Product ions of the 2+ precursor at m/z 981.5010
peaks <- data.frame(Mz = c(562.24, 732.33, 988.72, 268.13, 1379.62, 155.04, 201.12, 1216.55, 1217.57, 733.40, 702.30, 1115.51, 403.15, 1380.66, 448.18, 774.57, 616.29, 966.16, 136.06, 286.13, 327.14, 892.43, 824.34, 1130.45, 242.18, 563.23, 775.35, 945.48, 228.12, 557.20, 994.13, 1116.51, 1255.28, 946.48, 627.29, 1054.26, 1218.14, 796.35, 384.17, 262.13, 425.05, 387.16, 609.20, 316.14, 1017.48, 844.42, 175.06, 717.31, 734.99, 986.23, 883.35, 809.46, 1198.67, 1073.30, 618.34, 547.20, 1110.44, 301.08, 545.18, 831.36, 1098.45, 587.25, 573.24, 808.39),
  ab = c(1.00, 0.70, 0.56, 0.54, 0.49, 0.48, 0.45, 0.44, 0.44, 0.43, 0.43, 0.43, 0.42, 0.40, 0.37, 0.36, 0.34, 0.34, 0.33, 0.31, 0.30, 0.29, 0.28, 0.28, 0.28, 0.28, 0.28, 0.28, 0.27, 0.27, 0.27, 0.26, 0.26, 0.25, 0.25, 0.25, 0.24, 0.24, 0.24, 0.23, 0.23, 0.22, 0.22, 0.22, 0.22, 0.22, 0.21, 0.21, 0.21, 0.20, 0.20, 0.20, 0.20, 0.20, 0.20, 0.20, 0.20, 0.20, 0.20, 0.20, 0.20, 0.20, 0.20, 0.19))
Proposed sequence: EVSPGIYTGLNVAVNWDK
Match confidence: 99%
Lower-ranked matches: none found
Elemental formula: C89H136N22O28
Precursor error: -1.0 ppm
Intensity explained: 37%
Backbone bonds with an ion: 10 of 17
Protein match: UTP--glucose-1-phosphate uridylyltransferase (cugP, Q116R9)
Residues: 259-276
Taxon: Trichodesmium erythraeum
Neutral mass: 1960.987 Da
Interpreted peaks: 136.06: immonium Y | 201.12: a2 | 262.13: y2 | 316.14: b3 | 448.18: y3 | 545.18: y4-17 | 562.24: y4 | 563.23: y4+i | 732.33: y6 | 733.40: y6+i | 824.34: y15(2+) | 831.36: y7 | 945.48: y8 | 1017.48: b10 | 1115.51: y10 | 1116.51: y10+i | 1216.55: y11 | 1379.62: y12 | 1380.66: y12+i

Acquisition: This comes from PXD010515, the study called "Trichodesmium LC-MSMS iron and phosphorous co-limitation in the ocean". Organism: Trichodesmium erythraeum IMS101. Conditions of this sample: strain: IMS101. The digesting enzyme was trypsin. Spectrometer: Orbitrap Fusion. Fragment masses are of low resolution, good to about 0.5 m/z.